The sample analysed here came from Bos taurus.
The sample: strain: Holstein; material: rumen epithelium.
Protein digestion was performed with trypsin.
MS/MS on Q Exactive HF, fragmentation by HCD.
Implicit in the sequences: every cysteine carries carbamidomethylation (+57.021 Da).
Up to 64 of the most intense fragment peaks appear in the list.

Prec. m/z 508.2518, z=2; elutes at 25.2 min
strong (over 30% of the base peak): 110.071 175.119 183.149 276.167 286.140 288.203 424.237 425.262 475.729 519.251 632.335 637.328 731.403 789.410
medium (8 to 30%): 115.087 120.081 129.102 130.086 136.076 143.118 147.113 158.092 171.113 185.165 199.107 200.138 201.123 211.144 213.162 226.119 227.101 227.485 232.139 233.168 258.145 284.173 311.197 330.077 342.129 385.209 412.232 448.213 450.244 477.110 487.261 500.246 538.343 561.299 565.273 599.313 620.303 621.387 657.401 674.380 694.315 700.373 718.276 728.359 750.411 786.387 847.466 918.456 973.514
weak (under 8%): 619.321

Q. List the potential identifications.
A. PEDIISEGR
Probability: 99%
Close rivals: none in contention

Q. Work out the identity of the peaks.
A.
ion	m/z
y1-NH3	158.092
y1	175.119
a2	199.107
b2	227.101
y2	232.139
b3	342.129
y4	448.213
y5	561.299
b6-H2O	637.328
y6	674.380
y7	789.410
y8	918.456